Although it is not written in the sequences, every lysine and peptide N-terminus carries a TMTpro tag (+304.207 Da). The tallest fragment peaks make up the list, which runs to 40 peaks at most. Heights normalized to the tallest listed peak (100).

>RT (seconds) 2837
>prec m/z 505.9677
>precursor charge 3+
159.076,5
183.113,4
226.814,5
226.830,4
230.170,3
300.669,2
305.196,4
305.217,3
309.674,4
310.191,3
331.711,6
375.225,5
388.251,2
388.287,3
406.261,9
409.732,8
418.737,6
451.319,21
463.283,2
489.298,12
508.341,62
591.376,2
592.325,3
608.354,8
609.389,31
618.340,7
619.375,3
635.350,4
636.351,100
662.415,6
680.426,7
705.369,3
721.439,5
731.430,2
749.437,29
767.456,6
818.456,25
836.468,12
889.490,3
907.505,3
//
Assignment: TTELSATGK
Match confidence: 0.99
Other candidates: -
Formula: C53[13C]14H116N12[15N]4O22
Theoretical neutral mass: 1514.8801 Da
Mass error: +0.8 ppm
Cleavages seen: 7 of 8
Source protein: Porin (Bd0425, Q6MQN6)
Protein positions: 189-197
Organism: Bdellovibrio bacteriovorus
Order taken from the database: T2-E3
Identified fragments:
- 159.076: internal-SA
- 305.196: y3++
- 305.217: tag ion
- 331.711: y4-H2O++
- 375.225: y5-H2O++
- 406.261: b1
- 451.319: y1
- 489.298: b2-H2O
- 508.341: y2
- 591.376: y3-H2O
- 608.354: a3
- 609.389: y3
- 618.340: b3-H2O
- 636.351: b3
- 662.415: y4-H2O
- 680.426: y4
- 721.439: a4
- 731.430: b4-H2O
- 749.437: b4
- 767.456: y5
- 818.456: b5-H2O
- 836.468: b5
- 889.490: b6-H2O
- 907.505: b6

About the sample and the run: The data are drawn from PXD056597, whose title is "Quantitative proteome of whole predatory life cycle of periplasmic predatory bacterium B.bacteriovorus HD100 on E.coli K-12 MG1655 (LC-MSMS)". Source species: Bdellovibrio bacteriovorus HD100. Sample conditions: strain: HD100 and K-12 MG1655; material: cell pellet; genotype: wild type; medium: Ca/HEPES buffer. Enzyme: trypsin. Acquired on Orbitrap Fusion Lumos.